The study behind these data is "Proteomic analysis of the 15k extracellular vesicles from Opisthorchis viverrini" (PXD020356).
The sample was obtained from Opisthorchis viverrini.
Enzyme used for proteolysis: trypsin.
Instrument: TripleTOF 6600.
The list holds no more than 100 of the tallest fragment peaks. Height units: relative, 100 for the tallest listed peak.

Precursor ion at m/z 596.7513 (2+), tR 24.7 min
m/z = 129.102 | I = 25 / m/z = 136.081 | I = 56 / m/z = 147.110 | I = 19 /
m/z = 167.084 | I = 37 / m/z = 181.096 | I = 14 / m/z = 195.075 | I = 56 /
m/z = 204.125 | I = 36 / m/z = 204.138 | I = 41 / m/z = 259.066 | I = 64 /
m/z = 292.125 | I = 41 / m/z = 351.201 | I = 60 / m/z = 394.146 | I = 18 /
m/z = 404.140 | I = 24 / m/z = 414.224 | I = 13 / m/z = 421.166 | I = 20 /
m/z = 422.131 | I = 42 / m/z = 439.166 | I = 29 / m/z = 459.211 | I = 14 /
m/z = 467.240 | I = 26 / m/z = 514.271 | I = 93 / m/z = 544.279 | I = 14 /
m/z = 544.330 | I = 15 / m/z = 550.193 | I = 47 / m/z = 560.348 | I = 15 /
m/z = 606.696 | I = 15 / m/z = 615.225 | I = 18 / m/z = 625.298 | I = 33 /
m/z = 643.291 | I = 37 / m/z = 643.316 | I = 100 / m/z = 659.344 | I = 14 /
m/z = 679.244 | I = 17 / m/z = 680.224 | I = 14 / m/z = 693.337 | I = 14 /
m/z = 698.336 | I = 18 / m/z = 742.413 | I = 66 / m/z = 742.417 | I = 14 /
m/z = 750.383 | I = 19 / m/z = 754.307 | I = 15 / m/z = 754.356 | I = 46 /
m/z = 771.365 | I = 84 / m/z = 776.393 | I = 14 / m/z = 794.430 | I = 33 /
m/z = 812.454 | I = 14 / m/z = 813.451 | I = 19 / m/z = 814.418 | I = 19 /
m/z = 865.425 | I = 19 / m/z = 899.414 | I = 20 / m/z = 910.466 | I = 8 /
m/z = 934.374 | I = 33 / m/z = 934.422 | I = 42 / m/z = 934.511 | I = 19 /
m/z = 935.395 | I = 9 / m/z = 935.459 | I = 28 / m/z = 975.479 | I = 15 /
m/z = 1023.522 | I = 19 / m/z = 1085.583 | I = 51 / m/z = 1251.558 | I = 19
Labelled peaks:
y1 +K	147.110
y2 +G	204.138
y3 +F	351.201
y4 +Y	514.271
y5 +E	643.316
y6 +Q	771.365
y7 +Y	934.422
b3 +(pyro)-QM(ox)Y	422.131
b4 +Q	550.193
b5 +E	679.244
y1-H2O	129.102
y5-H2O	625.298
y6-NH3	754.356
y7-NH3++	459.211
b2-CH4SO	195.075
a3	394.146
internal M(ox)YQ	439.166
ID: (pyro)-QM(ox)YQEYFGK (very strong, 99%)
Chemical formula: C55H73N11O17S; Calculated mass: 1191.4907 Da; Bonds covered: 7 of 8; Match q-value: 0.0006; Neutral mass: 1191.488 Da